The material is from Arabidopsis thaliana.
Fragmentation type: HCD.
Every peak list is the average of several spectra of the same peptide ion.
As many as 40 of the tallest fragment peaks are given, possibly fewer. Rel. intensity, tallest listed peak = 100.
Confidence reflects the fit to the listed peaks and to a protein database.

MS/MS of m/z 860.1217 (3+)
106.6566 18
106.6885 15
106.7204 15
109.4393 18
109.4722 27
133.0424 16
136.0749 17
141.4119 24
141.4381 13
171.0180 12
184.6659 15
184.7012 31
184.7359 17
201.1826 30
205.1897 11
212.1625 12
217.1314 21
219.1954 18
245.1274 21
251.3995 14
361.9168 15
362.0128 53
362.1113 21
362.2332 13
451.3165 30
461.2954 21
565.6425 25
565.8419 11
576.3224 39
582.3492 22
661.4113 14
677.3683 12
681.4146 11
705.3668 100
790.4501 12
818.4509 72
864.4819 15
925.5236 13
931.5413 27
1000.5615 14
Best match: [+304.2054]-GVDEIIC[+57.0215]FSVNDPFVMK[+304.2054], probability 99%
Monoisotopic mass: 2577.3432 Da
Backbone bonds with an ion: 10 of 16
Taxon: Arabidopsis thaliana
Residues whose order the peaks leave open: C7-D12, P13-F14
Explained peaks:
106.6566 18 none
106.6885 15 none
106.7204 15 none
109.4393 18 none
109.4722 27 none
133.0424 16 Imm-C(cam)
136.0749 17 none
141.4119 24 none
141.4381 13 none
171.0180 12 none
184.6659 15 none
184.7012 31 none
184.7359 17 none
201.1826 30 none
205.1897 11 none
212.1625 12 none
217.1314 21 none
219.1954 18 none
245.1274 21 none
251.3995 14 none
361.9168 15 none
362.0128 53 none
362.1113 21 none
362.2332 13 b(1)
451.3165 30 y(1)
461.2954 21 b(2)
565.6425 25 none
565.8419 11 none
576.3224 39 b(3)
582.3492 22 y(2)
661.4113 14 none
677.3683 12 a(4)
681.4146 11 y(3)
705.3668 100 b(4)
790.4501 12 a(5)
818.4509 72 b(5)
864.4819 15 none
925.5236 13 y(5)
931.5413 27 b(6)
1000.5615 14 none